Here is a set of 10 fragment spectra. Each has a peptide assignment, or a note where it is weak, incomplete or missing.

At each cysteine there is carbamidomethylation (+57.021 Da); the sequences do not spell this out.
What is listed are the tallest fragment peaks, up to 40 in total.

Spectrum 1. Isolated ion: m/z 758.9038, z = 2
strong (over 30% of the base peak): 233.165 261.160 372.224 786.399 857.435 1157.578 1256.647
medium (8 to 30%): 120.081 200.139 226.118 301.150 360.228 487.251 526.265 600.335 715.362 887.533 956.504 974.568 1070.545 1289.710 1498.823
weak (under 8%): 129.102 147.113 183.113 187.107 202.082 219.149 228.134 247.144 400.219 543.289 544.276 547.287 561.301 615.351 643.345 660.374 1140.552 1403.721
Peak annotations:
y1+ +K: 147.113
y3+ +PQ: 372.224
y4+ +D: 487.251
y5+ +L: 600.335
y6+ +D: 715.362
y7+ +A: 786.399
y8+ +A: 857.435
y9+ +V: 956.504
y10+ +N: 1070.545
y11+ +S: 1157.578
y12+ +V: 1256.647
y13+ +F: 1403.721
b2+ +IF: 261.160
b3+ +V: 360.228
b5+ +SN: 561.301
b6+ +V: 660.374
y1-H2O+: 129.102
y11-NH3+: 1140.552
b5-H2O+: 543.289
b5-NH3+: 544.276
b6-NH3+: 643.345
a2+: 233.165
internal VS: 187.107
internal SN: 202.082
internal FV-CO: 219.149
internal PQ: 226.118
internal FV: 247.144
internal VSN: 301.150
internal VSNV: 400.219
F immonium: 120.081
Proposed peptides:
  IFVSNVAADLDPQK | 0.99
Calculated monoisotopic mass: 1515.7933 Da | Share of listed intensity explained: 90% | Cleavages seen: 12 of 13 | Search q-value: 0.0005

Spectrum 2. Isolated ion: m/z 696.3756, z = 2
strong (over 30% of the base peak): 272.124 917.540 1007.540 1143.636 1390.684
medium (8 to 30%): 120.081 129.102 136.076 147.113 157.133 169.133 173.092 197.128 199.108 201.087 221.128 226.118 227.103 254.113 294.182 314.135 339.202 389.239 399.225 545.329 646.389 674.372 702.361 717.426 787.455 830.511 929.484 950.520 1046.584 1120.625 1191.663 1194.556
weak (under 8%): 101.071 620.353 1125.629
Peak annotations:
y1+ +K: 147.113
y3+ +IE: 389.239
y5+ +GV: 545.329
y6+ +E: 674.372
y7+ +L: 787.455
y8+ +Y: 950.520
y9+ +G: 1007.540
y10+ +I: 1120.625
y11+ +A: 1191.663
b2+ +EA: 201.087
b3+ +A: 272.124
y1-H2O+: 129.102
b3-H2O+: 254.113
a2+: 173.092
internal LEGV: 399.225
Y immonium: 136.076
Proposed peptides:
  EAAIGYLEGVIEK | 0.99
Calculated monoisotopic mass: 1390.7344 Da | Share of listed intensity explained: 44% | Cleavages seen: 9 of 12 | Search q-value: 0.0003

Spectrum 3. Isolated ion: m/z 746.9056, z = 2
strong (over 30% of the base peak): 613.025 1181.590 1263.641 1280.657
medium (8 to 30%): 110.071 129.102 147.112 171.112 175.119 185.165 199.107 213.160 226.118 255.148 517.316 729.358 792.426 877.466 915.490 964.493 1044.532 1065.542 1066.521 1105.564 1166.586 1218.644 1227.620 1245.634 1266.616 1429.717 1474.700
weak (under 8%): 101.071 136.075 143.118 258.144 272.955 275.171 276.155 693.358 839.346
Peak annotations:
y1+ +K: 147.112
y2+ +Q: 275.171
y8+: 915.490
y9+ +E: 1044.532
y10+ +H: 1181.590
y11+ +V: 1280.657
b2+ +VI: 213.160
b6+: 693.358
b7+ +V: 792.426
b10+ +AQN: 1105.564
b11+ +L: 1218.644
y1-H2O+: 129.102
y2-NH3+: 258.144
y11-NH3+: 1263.641
a2+: 185.165
internal VA-CO: 143.118
internal VA: 171.112
Q immonium: 101.071
H immonium: 110.071
Proposed peptides:
  VIVHEDVAQNLQK | 0.90
Calculated monoisotopic mass: 1491.8045 Da | Share of listed intensity explained: 55% | Cleavages seen: 9 of 12 | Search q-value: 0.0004

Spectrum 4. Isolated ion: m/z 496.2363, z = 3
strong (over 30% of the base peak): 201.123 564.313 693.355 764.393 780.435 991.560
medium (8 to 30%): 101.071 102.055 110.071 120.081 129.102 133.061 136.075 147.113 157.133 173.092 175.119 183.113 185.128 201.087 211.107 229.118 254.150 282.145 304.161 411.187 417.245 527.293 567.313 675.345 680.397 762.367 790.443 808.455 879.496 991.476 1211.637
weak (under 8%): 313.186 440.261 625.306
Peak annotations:
y1+ +K: 147.113
y11+: 1211.637
y1-H2O+: 129.102
y4-NH3+: 527.293
H immonium: 110.071
F immonium: 120.081
Proposed peptides:
  DCM[Oxidation]IAHGAAHFLK | 0.55

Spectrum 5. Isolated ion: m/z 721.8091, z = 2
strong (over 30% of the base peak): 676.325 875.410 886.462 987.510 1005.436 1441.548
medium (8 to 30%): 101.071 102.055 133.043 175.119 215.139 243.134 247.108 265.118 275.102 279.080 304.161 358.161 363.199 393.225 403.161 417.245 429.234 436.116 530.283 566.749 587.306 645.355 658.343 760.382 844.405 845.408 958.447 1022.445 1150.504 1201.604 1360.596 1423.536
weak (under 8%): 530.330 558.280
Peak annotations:
y1+ +R: 175.119
y2+ +E: 304.161
y3+ +L: 417.245
y4+ +L: 530.330
y5+ +D: 645.355
y6+ +D: 760.382
y7+ +D: 875.410
y8+ +M[Oxidation]: 1022.445
y9+ +Q: 1150.504
y8-CH4SO+: 958.447
y9-H2O++: 566.749
b2-H2O+: 275.102
b3-H2O+: 403.161
a1+: 102.055
a2+: 265.118
Q immonium: 101.071
Proposed peptides:
  EYQM[Oxidation]DDDLLER | 0.99
Calculated monoisotopic mass: 1441.6031 Da | Share of listed intensity explained: 30% | Cleavages seen: 9 of 10 | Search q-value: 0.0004

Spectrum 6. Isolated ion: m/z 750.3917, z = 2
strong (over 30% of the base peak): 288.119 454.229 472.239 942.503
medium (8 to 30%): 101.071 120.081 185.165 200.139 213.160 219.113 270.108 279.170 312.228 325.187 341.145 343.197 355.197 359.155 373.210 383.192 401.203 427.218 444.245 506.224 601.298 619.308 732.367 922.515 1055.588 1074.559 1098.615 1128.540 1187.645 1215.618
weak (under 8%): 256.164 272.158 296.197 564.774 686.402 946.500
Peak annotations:
y5+: 732.367
y7+ +PL: 942.503
y8+ +L: 1055.588
y9+ +C: 1215.618
Q immonium: 101.071
Proposed peptides:
  VGQCLPLWEELR | 0.90
Calculated monoisotopic mass: 1498.7602 Da | Share of listed intensity explained: 24% | Cleavages seen: 4 of 11 | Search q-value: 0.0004

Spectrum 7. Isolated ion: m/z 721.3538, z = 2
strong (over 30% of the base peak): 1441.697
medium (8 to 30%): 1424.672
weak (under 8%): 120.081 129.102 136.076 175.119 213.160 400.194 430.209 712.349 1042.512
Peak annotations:
y1+ +R: 175.119
y8+: 1042.512
b4+: 400.194
p-H2O++: 712.349
p+: 1441.697
F immonium: 120.081
Proposed peptides:
  RAGDVCFSQVFR | 0.60

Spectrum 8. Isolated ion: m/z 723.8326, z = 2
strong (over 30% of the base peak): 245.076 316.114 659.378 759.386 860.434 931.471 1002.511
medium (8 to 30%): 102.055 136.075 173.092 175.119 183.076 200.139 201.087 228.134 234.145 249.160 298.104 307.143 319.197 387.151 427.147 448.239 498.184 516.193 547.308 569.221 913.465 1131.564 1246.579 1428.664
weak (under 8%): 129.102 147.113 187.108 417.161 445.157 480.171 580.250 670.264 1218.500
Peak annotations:
y1+ +K: 147.113
y3+ +TA: 319.197
y4+ +E: 448.239
y5+ +V: 547.308
y7+ +PD: 759.386
y8+ +T: 860.434
y9+ +A: 931.471
y10+ +A: 1002.511
y12+ +DE: 1246.579
b2+ +EA: 201.087
b3+ +D: 316.114
b4+ +E: 445.157
b5+ +A: 516.193
y1-H2O+: 129.102
y2-H2O+: 200.139
y9-H2O+: 913.465
b2-H2O+: 183.076
b3-H2O+: 298.104
b4-H2O+: 427.147
b5-H2O+: 498.184
b6-H2O+: 569.221
b7-H2O+: 670.264
a1+: 102.055
a2+: 173.092
a4+: 417.161
internal DE: 245.076
internal ADEA: 387.151
Proposed peptides:
  EADEAATPDVETAK | 0.99
Calculated monoisotopic mass: 1445.6522 Da | Share of listed intensity explained: 79% | Cleavages seen: 10 of 13 | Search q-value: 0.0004

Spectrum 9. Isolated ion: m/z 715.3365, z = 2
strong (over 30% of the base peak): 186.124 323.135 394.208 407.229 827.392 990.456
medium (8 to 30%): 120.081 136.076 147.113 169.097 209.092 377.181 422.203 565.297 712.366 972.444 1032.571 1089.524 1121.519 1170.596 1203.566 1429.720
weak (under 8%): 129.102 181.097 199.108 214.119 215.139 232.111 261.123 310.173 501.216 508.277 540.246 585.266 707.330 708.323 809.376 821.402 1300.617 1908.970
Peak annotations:
y1+ +K: 147.113
y2+ +Y: 310.173
y3+ +P: 407.229
y4+ +T: 508.277
y5+ +G: 565.297
y6+ +F: 712.366
y7+ +D: 827.392
y8+ +Y: 990.456
y9+ +V: 1089.524
y10+ +N: 1203.566
y11+ +P: 1300.617
y1-H2O+: 129.102
y7-H2O+: 809.376
y8-H2O+: 972.444
b2-H2O+: 209.092
b3-H2O+: 323.135
b4-H2O+: 422.203
b5-H2O+: 585.266
a2+: 199.108
internal NV-CO: 186.124
internal NV: 214.119
internal PY: 261.123
internal NVY: 377.181
F immonium: 120.081
Y immonium: 136.076
Proposed peptides:
  EPNVYDFGTPYK | 0.99
Calculated monoisotopic mass: 1428.6561 Da | Share of listed intensity explained: 76% | Cleavages seen: 11 of 11 | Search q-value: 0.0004

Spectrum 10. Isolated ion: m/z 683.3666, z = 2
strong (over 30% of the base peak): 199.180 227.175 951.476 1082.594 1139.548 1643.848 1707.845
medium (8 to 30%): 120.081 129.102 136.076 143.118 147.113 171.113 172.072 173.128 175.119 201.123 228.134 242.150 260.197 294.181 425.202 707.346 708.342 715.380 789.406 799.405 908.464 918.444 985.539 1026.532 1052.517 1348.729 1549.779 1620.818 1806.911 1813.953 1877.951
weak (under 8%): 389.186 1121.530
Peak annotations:
y1+ +K: 147.113
y8+: 951.476
y9+ +T: 1052.517
y10+ +S: 1139.548
b2+ +LL: 227.175
b7+: 789.406
y1-H2O+: 129.102
y10-H2O+: 1121.530
b9-H2O+: 985.539
a2+: 199.180
Y immonium: 136.076
Proposed peptides:
  LLSTPYNTLSEK | 0.90
Calculated monoisotopic mass: 1364.7187 Da | Share of listed intensity explained: 37% | Cleavages seen: 5 of 11 | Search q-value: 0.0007

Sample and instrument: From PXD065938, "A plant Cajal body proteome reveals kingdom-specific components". Origin (species): Nicotiana benthamiana. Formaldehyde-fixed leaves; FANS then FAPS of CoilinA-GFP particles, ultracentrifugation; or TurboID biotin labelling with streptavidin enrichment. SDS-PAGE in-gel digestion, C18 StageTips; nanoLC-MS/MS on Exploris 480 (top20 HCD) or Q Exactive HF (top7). The digest was prepared with trypsin. Fragment m/z values are singly charged equivalents where a charge could be assigned, and as recorded otherwise.